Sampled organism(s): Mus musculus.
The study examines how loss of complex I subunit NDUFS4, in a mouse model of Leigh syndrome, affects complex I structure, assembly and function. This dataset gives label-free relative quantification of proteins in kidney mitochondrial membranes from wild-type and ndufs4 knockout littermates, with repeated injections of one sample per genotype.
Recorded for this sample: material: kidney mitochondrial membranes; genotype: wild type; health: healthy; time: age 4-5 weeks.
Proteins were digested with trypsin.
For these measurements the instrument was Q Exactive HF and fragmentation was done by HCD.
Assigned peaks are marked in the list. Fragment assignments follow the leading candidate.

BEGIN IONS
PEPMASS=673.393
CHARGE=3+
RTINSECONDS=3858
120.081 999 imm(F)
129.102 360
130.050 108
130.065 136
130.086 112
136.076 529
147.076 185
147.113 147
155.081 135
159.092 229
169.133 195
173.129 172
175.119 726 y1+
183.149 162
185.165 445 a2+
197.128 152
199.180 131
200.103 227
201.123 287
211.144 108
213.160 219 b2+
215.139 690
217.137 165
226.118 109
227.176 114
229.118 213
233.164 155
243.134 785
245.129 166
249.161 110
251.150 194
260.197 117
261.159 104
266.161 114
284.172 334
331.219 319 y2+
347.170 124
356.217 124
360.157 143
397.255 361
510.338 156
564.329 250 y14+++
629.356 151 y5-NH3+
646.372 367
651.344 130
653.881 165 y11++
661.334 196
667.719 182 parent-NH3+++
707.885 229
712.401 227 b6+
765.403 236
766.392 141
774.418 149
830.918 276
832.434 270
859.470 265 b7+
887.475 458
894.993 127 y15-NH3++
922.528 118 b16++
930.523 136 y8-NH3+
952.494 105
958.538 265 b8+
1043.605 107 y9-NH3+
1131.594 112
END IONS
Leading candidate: VLDRLDFVLTSLMALRR, 0.90
PTMs: none
Chemical formula: C90H156N26O24S
Calculated monoisotopic mass: 2017.1507 Da
Share of listed intensity explained: 31%
Bond coverage: 7 of 16
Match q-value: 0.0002
Order taken from the database: V1-L2, R4-D6, L9-L15